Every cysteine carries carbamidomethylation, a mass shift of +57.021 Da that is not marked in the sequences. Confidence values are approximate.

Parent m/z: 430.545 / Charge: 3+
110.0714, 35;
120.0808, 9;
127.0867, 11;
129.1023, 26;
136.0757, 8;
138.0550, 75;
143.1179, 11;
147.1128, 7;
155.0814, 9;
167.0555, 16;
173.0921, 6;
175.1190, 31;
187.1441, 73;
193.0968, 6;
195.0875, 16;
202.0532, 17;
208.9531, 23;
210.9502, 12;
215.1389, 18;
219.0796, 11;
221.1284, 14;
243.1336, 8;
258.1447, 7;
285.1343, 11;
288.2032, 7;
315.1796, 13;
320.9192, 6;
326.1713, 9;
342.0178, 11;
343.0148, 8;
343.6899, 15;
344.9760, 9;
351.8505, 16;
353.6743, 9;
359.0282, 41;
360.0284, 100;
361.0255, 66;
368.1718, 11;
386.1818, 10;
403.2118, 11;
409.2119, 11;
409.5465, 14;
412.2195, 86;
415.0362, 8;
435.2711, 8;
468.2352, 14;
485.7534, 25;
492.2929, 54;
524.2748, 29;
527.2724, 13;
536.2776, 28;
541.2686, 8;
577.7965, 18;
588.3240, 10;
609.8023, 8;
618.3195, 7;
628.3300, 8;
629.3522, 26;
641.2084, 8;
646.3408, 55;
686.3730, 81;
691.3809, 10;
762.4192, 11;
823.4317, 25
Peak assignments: 175.12 y1; 288.20 y2; 435.27 y3; 492.29 y4; 629.35 y5; 315.18 y5 2+; 686.37 y6; 343.69 y6 2+; 823.43 y7; 412.22 y7 2+; 485.75 y8 2+; 536.28 y9 2+; 219.08 b2; 527.27 y9-H2O 2+; 155.08 b2-CH4SO; 409.21 parent-CH4SO 3+; 368.17 internal-TFH-H2O; 386.18 internal-TFH; 110.07 imm. H; 120.08 imm. F; 409.55 parent-CH4SO 3+ iso1
Candidate sequences:
* AM[+15.9949]TFHGHGFLR	99%
PTMs: oxidation on M2 | Molecular formula: C58H84N18O14S | Monoisotopic mass: 1288.6135 Da | Intensity explained: 38% | Bond coverage: 9 of 10 | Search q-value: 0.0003 | Protein match: Laminin subunit alpha-5 (LAMA5, O15230) | Species: Homo sapiens

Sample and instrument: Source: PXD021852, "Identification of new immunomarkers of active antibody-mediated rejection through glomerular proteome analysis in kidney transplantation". The material is from Homo sapiens. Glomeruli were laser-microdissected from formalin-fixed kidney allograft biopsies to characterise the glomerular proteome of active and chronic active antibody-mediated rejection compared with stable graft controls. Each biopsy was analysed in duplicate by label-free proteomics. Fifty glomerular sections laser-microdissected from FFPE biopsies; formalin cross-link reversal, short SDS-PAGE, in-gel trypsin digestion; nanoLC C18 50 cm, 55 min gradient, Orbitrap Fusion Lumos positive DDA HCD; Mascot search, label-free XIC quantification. Sample conditions: material: laser-microdissected glomeruli from FFPE kidney allograft biopsy. Proteins were cut into peptides with trypsin. Note that the instrument was Orbitrap Fusion Lumos.